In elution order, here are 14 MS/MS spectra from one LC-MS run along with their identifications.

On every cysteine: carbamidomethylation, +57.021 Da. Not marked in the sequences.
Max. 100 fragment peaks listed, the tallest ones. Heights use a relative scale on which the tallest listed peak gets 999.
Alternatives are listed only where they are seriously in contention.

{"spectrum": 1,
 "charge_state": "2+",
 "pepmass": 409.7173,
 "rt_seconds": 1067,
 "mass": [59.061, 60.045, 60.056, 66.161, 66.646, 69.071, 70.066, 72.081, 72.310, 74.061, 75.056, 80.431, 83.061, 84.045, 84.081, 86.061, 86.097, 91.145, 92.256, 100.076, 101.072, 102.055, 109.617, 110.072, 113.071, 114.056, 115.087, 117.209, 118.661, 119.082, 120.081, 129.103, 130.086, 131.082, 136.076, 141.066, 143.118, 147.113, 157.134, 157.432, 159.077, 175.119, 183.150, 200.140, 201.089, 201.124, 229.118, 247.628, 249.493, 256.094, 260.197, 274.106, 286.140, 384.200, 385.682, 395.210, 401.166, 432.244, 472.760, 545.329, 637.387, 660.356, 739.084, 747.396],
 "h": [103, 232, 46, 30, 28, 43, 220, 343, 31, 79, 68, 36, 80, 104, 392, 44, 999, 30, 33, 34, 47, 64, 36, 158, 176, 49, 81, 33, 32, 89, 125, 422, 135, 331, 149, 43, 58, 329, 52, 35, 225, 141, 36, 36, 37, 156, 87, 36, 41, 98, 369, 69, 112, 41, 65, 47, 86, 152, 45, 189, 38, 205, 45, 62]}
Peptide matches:
- ASDLGDIK [near certain]
Calculated monoisotopic mass: 817.4181 Da; Error: +2.3 ppm; Share of listed intensity explained: 60%; Bonds covered: 6 of 7; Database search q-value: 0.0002; Order not shown by the fragments: G5-D6
Assigned peaks:
147.11,y(1)
260.20,y(2)
432.24,y(4)
545.33,y(5)
660.36,y(6)
747.40,y(7)
159.08,b(2)
274.11,b(3)
129.10,y(1)-H2O
130.09,y(1)-NH3
141.07,b(2)-H2O
256.09,b(3)-H2O
131.08,a(2)
201.12,DL-CO internal
229.12,DL internal
286.14,DLG internal
401.17,DLGD internal
60.05,imm. S
84.08,imm. K-NH3
86.10,imm. L/I

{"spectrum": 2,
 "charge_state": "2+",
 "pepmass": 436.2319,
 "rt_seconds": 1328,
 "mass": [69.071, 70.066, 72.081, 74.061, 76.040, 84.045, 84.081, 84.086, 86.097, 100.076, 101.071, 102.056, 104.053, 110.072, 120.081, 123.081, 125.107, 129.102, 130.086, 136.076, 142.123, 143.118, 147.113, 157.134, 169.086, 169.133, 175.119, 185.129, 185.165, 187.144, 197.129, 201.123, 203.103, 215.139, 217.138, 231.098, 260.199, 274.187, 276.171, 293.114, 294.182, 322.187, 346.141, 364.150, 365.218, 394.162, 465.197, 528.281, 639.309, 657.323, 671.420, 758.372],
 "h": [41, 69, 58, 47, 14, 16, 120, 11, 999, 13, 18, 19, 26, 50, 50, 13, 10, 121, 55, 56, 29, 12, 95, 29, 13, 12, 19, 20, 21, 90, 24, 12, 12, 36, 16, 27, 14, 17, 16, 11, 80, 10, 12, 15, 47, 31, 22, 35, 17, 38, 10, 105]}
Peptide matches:
- ITEYAFK [near certain]
Calculated monoisotopic mass: 870.4487 Da; Error: +0.6 ppm; Share of listed intensity explained: 80%; Bonds covered: 6 of 6; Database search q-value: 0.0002; Order not shown by the fragments: none
Assigned peaks:
147.11,y(1)
294.18,y(2)
365.22,y(3)
528.28,y(4)
657.32,y(5)
758.37,y(6)
215.14,b(2)
129.10,y(1)-H2O
130.09,y(1)-NH3
276.17,y(2)-H2O
639.31,y(5)-H2O
197.13,b(2)-H2O
187.14,a(2)
203.10,TE-CO internal
231.10,TE internal
293.11,EY internal
346.14,EYA-H2O internal
364.15,EYA internal
394.16,TEY internal
465.20,TEYA internal
74.06,imm. T
84.05,imm. E-H2O
84.08,imm. K-NH3
86.10,imm. L/I
102.06,imm. E
120.08,imm. F
136.08,imm. Y

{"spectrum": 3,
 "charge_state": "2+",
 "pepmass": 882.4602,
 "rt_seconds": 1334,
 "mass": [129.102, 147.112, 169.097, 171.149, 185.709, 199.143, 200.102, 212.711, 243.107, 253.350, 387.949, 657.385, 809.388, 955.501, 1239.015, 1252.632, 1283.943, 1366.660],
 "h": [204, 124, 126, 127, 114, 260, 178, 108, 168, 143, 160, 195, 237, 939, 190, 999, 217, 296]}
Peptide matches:
- VVAQNPAEPEFHQAVK [very likely]
Calculated monoisotopic mass: 1762.9002 Da; Error: +3.2 ppm; Share of listed intensity explained: 71%; Bonds covered: 5 of 15; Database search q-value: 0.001; Order not shown by the fragments: A3-Q4, P6-E8, P9-V15
Assigned peaks:
147.11,y(1)
955.50,y(8)
1252.63,y(11)
1366.66,y(12)
199.14,b(2)
129.10,y(1)-H2O
171.15,a(2)
169.10,PA internal
200.10,AQ internal
243.11,QN internal

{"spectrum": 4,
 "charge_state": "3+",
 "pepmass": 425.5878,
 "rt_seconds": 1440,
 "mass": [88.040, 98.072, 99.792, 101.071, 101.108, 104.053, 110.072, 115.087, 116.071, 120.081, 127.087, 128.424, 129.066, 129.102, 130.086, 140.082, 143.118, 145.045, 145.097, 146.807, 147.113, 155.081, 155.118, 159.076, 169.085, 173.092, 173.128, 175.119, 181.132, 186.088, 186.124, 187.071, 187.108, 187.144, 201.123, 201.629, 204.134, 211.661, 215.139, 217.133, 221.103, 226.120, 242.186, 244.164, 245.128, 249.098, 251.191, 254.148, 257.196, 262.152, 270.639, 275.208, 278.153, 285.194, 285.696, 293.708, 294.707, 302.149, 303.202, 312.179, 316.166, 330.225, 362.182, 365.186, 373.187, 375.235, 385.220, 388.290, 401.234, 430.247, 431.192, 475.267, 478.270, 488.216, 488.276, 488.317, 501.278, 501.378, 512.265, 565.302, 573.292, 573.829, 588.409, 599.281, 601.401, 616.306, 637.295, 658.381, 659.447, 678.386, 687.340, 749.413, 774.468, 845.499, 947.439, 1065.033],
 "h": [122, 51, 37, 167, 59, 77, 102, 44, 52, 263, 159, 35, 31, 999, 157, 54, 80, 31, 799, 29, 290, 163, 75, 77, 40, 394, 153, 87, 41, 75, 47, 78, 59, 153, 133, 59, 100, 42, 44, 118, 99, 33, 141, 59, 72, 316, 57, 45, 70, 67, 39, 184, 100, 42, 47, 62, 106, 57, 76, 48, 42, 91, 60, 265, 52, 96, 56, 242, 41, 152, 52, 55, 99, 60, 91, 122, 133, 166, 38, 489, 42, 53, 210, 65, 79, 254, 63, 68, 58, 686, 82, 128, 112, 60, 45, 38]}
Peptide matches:
- KGPFADASLLKK [near certain]
Calculated monoisotopic mass: 1273.7394 Da; Error: +1.7 ppm; Share of listed intensity explained: 37%; Bonds covered: 10 of 11; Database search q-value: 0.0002; Order not shown by the fragments: P3-F4
Assigned peaks:
147.11,y(1)
275.21,y(2)
388.29,y(3)
501.38,y(4)
251.19,y(4)²⁺
588.41,y(5)
294.71,y(5)²⁺
659.45,y(6)
330.23,y(6)²⁺
774.47,y(7)
845.50,y(8)
573.83,y(11)²⁺
186.12,b(2)
430.25,b(4)
501.28,b(5)
616.31,b(6)
687.34,b(7)
129.10,y(1)-H2O
130.09,y(1)-NH3
257.20,y(2)-H2O
488.28,y(9)-NH3²⁺
599.28,b(6)-NH3
101.11,a(1)
302.15,GPF internal
316.17,PFA internal
373.19,GPFA internal
431.19,PFAD internal
88.04,imm. D
120.08,imm. F

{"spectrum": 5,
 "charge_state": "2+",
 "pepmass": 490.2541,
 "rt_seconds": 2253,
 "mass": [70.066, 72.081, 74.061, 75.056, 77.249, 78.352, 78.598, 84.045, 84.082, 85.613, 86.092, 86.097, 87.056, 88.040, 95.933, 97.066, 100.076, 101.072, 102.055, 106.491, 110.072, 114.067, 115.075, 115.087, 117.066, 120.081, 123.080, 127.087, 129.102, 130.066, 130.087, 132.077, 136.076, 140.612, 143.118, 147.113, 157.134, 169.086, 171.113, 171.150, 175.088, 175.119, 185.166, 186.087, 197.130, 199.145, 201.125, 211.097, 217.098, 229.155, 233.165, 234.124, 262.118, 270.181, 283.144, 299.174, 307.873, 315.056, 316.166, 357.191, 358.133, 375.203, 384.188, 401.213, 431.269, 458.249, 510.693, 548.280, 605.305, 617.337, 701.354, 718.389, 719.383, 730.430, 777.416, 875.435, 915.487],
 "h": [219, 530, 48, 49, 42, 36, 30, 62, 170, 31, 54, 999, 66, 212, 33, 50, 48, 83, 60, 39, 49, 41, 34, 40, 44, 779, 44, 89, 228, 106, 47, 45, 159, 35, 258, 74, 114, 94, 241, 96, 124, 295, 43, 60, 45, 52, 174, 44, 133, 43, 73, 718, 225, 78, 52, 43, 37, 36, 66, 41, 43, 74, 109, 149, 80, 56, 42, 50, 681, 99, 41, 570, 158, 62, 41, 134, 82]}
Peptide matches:
- NFLGFPER [near certain]
Calculated monoisotopic mass: 978.4923 Da; Error: +1.4 ppm; Share of listed intensity explained: 54%; Bonds covered: 5 of 7; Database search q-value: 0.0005; Order not shown by the fragments: N1-F2, P6-E7
Assigned peaks:
175.12,y(1)
401.21,y(3)
548.28,y(4)
605.31,y(5)
718.39,y(6)
262.12,b(2)
375.20,b(3)
384.19,y(3)-NH3
357.19,b(3)-H2O
87.06,a(1)
234.12,a(2)
143.12,LG-CO internal
171.11,LG internal
70.07,imm. P
84.05,imm. E-H2O
86.10,imm. L/I
102.06,imm. E
120.08,imm. F

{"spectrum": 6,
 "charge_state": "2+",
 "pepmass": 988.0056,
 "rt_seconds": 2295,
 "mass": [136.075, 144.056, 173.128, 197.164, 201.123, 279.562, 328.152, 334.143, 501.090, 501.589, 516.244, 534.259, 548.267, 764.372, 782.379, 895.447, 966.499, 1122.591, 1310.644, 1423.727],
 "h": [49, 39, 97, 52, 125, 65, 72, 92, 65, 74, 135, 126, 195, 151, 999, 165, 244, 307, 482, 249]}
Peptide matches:
- TVSTYLGMGVAIPHGTGDAK [very likely]
Calculated monoisotopic mass: 1973.9881 Da; Error: +4.3 ppm; Share of listed intensity explained: 84%; Bonds covered: 8 of 19; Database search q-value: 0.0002; Order not shown by the fragments: T1-V2, S3-Y5, G7-M8, G9-V10, P13-H14, G15-K20
Assigned peaks:
548.27,y(6)
782.38,y(8)
895.45,y(9)
966.50,y(10)
1122.59,y(12)
1310.64,y(14)
1423.73,y(15)
201.12,b(2)
764.37,y(8)-H2O
534.26,b(5)-H2O
173.13,a(2)
136.08,imm. Y

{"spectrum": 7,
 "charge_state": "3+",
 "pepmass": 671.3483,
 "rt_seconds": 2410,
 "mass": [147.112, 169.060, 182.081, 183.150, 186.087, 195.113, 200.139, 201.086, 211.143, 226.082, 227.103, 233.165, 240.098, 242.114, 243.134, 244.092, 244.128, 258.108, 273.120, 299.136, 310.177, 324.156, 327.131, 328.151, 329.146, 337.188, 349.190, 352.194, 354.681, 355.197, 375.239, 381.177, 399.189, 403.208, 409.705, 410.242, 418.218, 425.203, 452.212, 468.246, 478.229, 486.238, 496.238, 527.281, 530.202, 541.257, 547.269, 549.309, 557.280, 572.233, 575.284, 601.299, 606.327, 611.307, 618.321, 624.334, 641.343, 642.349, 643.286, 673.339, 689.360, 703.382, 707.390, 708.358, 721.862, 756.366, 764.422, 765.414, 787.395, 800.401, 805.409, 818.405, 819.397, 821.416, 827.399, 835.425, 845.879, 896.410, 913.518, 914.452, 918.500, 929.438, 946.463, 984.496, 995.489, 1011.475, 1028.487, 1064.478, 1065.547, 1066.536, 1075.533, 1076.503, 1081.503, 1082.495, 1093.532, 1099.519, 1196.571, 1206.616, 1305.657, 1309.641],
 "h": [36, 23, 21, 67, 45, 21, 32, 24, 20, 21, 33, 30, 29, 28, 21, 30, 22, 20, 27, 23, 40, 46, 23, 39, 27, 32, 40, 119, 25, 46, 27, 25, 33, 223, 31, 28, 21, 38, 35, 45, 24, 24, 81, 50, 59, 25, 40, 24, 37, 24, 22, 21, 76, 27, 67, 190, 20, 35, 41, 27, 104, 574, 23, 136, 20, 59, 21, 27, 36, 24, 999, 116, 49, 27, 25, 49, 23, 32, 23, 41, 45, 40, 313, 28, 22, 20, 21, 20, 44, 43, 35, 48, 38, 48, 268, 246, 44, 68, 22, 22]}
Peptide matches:
- ANSAIIHGGYDPIPGSLMAK [near certain]
Calculated monoisotopic mass: 2011.0197 Da; Error: +1.7 ppm; Share of listed intensity explained: 27%; Bonds covered: 13 of 19; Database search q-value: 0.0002; Order not shown by the fragments: A1-N2, A4-I6, S16-L17, M18-A19
Assigned peaks:
147.11,y(1)
349.19,y(3)
549.31,y(5)
606.33,y(6)
703.38,y(7)
352.19,y(7)²⁺
913.52,y(9)
1305.66,y(13)
721.86,y(14)²⁺
186.09,b(2)
273.12,b(3)
707.39,b(7)
821.42,b(9)
984.50,b(10)
1099.52,b(11)
1196.57,b(12)
1309.64,b(13)
200.14,y(2)-H2O
169.06,b(2)-NH3
327.13,b(4)-NH3
1081.50,b(11)-H2O
1082.50,b(11)-NH3
541.26,b(11)-H2O²⁺
242.11,PGS internal
355.20,IPGS internal
486.24,PGSLM internal
557.28,PGSLMA internal
Looks chimeric with: KFVNEAEQFIPPETAKY (3+), giving y(1) 182.08, y(2) 310.18, b(3) 375.24, y(5) 611.31, b(5) 618.32, b(6) 689.36, y(6) 708.36, y(7) 805.41, b(7) 818.41, y(8) 918.50, b(8) 946.46, b(9) 1093.53, b(10) 1206.62

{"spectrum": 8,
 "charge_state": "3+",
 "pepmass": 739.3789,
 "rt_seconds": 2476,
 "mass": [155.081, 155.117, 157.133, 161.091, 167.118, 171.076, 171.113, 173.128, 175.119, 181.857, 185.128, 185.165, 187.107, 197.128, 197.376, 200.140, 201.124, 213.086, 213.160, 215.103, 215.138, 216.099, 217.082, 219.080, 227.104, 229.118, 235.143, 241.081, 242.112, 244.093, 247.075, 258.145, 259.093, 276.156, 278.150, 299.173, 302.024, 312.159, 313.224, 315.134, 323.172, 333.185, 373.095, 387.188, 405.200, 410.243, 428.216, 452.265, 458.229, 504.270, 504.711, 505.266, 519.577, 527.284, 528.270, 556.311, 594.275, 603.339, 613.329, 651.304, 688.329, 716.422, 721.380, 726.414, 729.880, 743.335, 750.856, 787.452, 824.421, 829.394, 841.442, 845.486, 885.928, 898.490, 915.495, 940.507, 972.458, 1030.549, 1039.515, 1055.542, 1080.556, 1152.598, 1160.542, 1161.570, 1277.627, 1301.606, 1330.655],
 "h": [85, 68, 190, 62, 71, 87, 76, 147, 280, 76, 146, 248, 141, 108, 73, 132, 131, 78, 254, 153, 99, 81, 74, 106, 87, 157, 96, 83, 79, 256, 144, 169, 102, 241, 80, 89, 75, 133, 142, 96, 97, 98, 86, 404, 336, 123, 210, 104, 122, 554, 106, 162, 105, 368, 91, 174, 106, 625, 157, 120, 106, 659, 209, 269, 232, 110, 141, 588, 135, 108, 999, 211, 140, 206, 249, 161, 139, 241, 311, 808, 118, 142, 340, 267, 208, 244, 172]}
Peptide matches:
- KAINEGLDVDMDQAIVVEEK [near certain]
Calculated monoisotopic mass: 2215.1042 Da; Error: +4.8 ppm; Share of listed intensity explained: 64%; Bonds covered: 16 of 19; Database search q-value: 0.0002; Order not shown by the fragments: K1-A2, N4-E5, E19-K20
Assigned peaks:
276.16,y(2)
405.20,y(3)
504.27,y(4)
603.34,y(5)
716.42,y(6)
787.45,y(7)
1030.55,y(9)
1161.57,y(10)
688.33,y(12)²⁺
200.14,b(2)
313.22,b(3)
556.31,b(5)
613.33,b(6)
726.41,b(7)
841.44,b(8)
940.51,b(9)
1055.54,b(10)
528.27,b(10)²⁺
1301.61,b(12)
651.30,b(12)²⁺
750.86,b(14)²⁺
258.15,y(2)-H2O
387.19,y(3)-H2O
898.49,y(8)-NH3
410.24,b(4)-NH3
824.42,b(8)-NH3
157.13,AI-CO internal
171.11,GL internal
185.13,AI internal
185.17,IV-CO internal
187.11,DV-CO internal
201.12,LD-CO internal
213.16,IV internal
215.10,DV internal
216.10,NE-CO internal
219.08,DM-CO internal
229.12,LD internal
241.08,EE-H2O internal
244.09,NE internal
247.08,DM internal
259.09,EE internal
299.17,AIN internal
428.22,AINE internal

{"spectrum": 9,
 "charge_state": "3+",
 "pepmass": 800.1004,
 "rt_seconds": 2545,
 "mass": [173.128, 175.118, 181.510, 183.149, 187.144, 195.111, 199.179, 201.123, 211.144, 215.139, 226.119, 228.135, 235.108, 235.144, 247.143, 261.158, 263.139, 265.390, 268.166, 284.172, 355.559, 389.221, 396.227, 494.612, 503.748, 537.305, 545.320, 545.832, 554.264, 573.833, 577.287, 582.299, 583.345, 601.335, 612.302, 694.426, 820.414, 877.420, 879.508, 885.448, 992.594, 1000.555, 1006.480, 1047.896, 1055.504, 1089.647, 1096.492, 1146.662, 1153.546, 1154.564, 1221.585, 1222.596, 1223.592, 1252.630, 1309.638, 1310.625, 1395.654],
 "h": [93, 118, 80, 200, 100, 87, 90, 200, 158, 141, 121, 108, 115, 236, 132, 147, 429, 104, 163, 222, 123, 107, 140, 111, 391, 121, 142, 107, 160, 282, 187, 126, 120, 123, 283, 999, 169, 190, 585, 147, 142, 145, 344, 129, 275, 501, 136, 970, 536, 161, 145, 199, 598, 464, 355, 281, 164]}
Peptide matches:
- KKEGDYVADFVGPLGQPSILHK [very likely]
Calculated monoisotopic mass: 2397.2692 Da; Error: +4.2 ppm; Share of listed intensity explained: 62%; Bonds covered: 9 of 21; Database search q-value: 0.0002; Order not shown by the fragments: K1-V7, A8-D9, G15-Q16, P17-L20, H21-K22
Assigned peaks:
284.17,y(2)
694.43,y(6)
879.51,y(8)
992.59,y(9)
1089.65,y(10)
545.32,y(10)²⁺
1146.66,y(11)
573.83,y(11)²⁺
820.41,b(7)
1006.48,b(9)
503.75,b(9)²⁺
1153.55,b(10)
577.29,b(10)²⁺
1252.63,b(11)
1309.64,b(12)
173.13,SI-CO internal
183.15,PL-CO internal
201.12,SI internal
211.14,PL internal
226.12,QP internal
235.14,YV-CO internal
247.14,FV internal
263.14,YV internal
268.17,GPL internal
396.23,PLGQ internal

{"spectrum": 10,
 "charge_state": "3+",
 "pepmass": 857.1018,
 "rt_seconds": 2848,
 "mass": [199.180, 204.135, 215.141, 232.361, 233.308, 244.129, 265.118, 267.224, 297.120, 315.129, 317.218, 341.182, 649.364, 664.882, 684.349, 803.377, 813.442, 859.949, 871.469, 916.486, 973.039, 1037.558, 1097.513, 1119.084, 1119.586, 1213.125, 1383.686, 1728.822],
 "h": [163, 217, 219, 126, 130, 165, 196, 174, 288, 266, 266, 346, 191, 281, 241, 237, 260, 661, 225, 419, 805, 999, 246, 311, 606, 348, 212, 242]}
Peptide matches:
- GSSTYELIFEDCRIPKENLLGK [very likely]
Calculated monoisotopic mass: 2568.2894 Da; Error: -2.3 ppm; Share of listed intensity explained: 58%; Bonds covered: 8 of 21; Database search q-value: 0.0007; Order not shown by the fragments: G1-S2, S3-T4, F9-L19, G21-K22
Assigned peaks:
204.14,y(2)
317.22,y(3)
859.95,y(14)²⁺
916.49,y(15)²⁺
973.04,y(16)²⁺
1037.56,y(17)²⁺
1119.08,y(18)²⁺
1213.13,y(20)²⁺
315.13,b(4)-H2O
265.12,TY internal
1119.59,y(18)²⁺+i

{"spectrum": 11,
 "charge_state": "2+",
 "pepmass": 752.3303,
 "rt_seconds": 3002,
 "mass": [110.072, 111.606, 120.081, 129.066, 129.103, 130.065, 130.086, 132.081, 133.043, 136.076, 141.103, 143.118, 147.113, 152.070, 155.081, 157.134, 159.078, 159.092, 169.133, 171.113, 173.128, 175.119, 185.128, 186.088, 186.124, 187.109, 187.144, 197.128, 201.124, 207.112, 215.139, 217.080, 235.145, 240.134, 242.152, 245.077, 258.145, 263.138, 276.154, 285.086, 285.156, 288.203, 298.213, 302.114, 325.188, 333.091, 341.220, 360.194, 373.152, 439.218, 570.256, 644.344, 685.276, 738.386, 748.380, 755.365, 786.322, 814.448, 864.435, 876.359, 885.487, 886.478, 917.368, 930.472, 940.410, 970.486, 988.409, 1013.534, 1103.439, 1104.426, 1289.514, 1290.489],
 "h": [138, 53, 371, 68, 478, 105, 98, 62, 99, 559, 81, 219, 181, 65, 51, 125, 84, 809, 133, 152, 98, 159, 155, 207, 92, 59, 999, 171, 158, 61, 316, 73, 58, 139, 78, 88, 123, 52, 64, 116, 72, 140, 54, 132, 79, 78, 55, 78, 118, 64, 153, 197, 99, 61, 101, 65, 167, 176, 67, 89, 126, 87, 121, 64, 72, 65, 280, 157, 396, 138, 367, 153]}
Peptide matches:
- TLWDAMTDMYEK [near certain]
Calculated monoisotopic mass: 1502.6422 Da; Error: +2.6 ppm; Share of listed intensity explained: 51%; Bonds covered: 10 of 11; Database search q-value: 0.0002; Order not shown by the fragments: T1-L2
Assigned peaks:
147.11,y(1)
276.15,y(2)
439.22,y(3)
570.26,y(4)
685.28,y(5)
786.32,y(6)
917.37,y(7)
988.41,y(8)
1103.44,y(9)
1289.51,y(10)
215.14,b(2)
129.10,y(1)-H2O
130.09,y(1)-NH3
258.15,y(2)-H2O
197.13,b(2)-H2O
187.14,a(2)
217.08,TD internal
302.11,WD internal
373.15,WDA internal
136.08,imm. Y
159.09,imm. W

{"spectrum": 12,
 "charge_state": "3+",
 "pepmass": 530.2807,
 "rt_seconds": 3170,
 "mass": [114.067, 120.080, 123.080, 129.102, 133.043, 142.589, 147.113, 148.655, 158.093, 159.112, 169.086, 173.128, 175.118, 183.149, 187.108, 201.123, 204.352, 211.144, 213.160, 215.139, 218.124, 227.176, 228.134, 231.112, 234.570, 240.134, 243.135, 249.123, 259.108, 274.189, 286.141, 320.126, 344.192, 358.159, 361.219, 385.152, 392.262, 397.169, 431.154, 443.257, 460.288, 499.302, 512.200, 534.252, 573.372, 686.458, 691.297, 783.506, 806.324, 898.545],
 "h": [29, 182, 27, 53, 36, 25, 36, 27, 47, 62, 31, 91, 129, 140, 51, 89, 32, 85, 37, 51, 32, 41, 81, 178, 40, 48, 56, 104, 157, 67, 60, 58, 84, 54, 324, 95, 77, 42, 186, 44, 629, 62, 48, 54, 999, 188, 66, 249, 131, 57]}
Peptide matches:
- EFGDLEDPLLVSVR [near certain]
Calculated monoisotopic mass: 1587.8144 Da; Error: +3.7 ppm; Share of listed intensity explained: 79%; Bonds covered: 8 of 13; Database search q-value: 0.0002; Order not shown by the fragments: E1-E6
Assigned peaks:
175.12,y(1)
274.19,y(2)
361.22,y(3)
460.29,y(4)
573.37,y(5)
686.46,y(6)
783.51,y(7)
392.26,y(7)²⁺
898.55,y(8)
691.30,b(6)
806.32,b(7)
158.09,y(1)-NH3
344.19,y(3)-NH3
443.26,y(4)-NH3
259.11,b(2)-H2O
431.15,b(4)-H2O
249.12,a(2)
159.11,VS-CO internal
183.15,PL-CO internal
187.11,VS internal
211.14,PL internal
213.16,LV internal
215.14,LE-CO internal
227.18,LL internal
243.14,LE internal
286.14,GDL internal
320.13,FGD internal
358.16,DLE internal
120.08,imm. F

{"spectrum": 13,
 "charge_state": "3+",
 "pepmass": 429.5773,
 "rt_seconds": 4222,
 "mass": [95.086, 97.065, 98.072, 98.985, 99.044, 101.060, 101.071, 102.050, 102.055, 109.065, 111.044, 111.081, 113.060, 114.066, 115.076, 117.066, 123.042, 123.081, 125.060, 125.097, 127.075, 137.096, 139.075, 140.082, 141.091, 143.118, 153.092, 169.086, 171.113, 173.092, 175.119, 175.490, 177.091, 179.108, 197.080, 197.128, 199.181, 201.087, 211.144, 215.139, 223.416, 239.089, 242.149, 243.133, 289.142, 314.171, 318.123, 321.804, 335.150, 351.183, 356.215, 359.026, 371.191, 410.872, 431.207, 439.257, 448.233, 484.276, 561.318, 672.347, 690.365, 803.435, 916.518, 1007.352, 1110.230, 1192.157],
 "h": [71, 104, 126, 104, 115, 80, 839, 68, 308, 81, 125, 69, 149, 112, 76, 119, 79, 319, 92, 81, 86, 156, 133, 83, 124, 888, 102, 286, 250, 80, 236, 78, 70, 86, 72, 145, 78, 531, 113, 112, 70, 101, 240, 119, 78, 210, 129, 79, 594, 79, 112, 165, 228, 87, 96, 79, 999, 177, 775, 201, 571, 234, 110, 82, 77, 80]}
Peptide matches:
- GLAEILEILCR [near certain]
Calculated monoisotopic mass: 1285.7064 Da; Error: +2.8 ppm; Share of listed intensity explained: 57%; Bonds covered: 9 of 10; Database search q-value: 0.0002; Order not shown by the fragments: G1-L2
Assigned peaks:
175.12,y(1)
335.15,y(2)
448.23,y(3)
561.32,y(4)
690.37,y(5)
803.44,y(6)
916.52,y(7)
171.11,b(2)
242.15,b(3)
371.19,b(4)
484.28,b(5)
318.12,y(2)-NH3
431.21,y(3)-NH3
672.35,y(5)-H2O
143.12,a(2)
173.09,AE-CO internal
201.09,AE internal
215.14,EI-CO internal
243.13,EI internal
314.17,LAE internal
356.22,EIL internal
102.06,imm. E

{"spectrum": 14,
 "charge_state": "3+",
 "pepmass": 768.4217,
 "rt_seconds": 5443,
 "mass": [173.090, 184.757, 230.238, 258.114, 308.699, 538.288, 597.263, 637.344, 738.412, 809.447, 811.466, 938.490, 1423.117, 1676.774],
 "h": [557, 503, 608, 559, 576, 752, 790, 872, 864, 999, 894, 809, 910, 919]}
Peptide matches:
- IGIASQALGLAEGALEATVEYVK [very likely]
Calculated monoisotopic mass: 2302.2420 Da; Error: +0.5 ppm; Share of listed intensity explained: 49%; Bonds covered: 6 of 22; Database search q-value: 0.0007; Order not shown by the fragments: I1-G9, L10-L15, E20-K23
Assigned peaks:
538.29,y(4)
637.34,y(5)
738.41,y(6)
809.45,y(7)
938.49,y(8)
811.47,b(9)

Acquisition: Species in the dataset: Anaerostipes caccae and Pseudoramibacter alactolyticus. Mid-exponential cell pellets lysed by bead beating in deoxycholate/B-PER, TCA precipitation, reduction/alkylation, trypsin digestion, C18 tip cleanup; label-free nanoLC-MS/MS on Q Exactive, C18, positive mode, Top10 DDA. Digestion: trypsin. How were the spectra acquired? On Q Exactive, using HCD.